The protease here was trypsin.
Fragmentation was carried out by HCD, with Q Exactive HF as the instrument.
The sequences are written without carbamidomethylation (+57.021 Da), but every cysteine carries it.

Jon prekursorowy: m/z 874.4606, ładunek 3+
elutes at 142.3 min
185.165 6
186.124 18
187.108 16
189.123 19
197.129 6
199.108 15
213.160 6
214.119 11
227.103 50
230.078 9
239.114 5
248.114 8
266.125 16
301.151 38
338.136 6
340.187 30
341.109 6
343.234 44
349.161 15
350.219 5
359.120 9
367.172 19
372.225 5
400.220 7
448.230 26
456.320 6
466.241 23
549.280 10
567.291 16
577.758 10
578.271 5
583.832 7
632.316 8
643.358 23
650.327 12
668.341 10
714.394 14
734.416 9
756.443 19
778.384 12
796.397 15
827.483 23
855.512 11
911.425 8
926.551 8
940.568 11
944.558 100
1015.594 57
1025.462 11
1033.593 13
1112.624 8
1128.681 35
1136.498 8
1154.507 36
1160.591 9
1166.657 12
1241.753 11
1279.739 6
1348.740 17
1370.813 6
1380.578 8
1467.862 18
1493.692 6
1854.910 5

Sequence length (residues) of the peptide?
Residues: 24.

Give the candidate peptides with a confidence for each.
1. GAHTVTTQN(deam)NEPELLAPLRFEIVA (fairly high, 90%)
2. GAHTVTTQNN(deam)EPELLAPLRFEIVA (very low, 10%)

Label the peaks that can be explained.
944.56 y_8+, 1015.59 y_9+, 227.10 internal EP, 1154.51 b_11+, 1128.68 y_10+, 340.19 internal PEL, 448.23 b_5-H2O+, 643.36 internal PLRFE, 466.24 b_5+, 367.17 b_4+, 189.12 y_2+, 756.44 internal PLRFEI, 1467.86 y_13+, 266.13 b_3+, 567.29 b_6+, 199.11 internal EP-CO, 349.16 b_4-H2O+, 796.40 b_8+, 650.33 b_7-H2O+, 778.38 b_8-H2O+, 1025.46 b_10+, 1241.75 y_11+, 549.28 b_6-H2O+, 577.76 b_11++, 668.34 b_7+, 1160.59 b_21++, 734.42 y_6+, 359.12 internal N(deam)NE, 230.08 internal N(deam)N, 248.11 b_3-H2O+, 926.55 y_8-H2O+, 911.43 b_9+, 1136.50 b_11-H2O+, 213.16 internal IV, 341.11 internal N(deam)NE-H2O, 1493.69 b_14+, 1370.81 y_12+, 185.17 internal IV-CO, 239.11 internal HT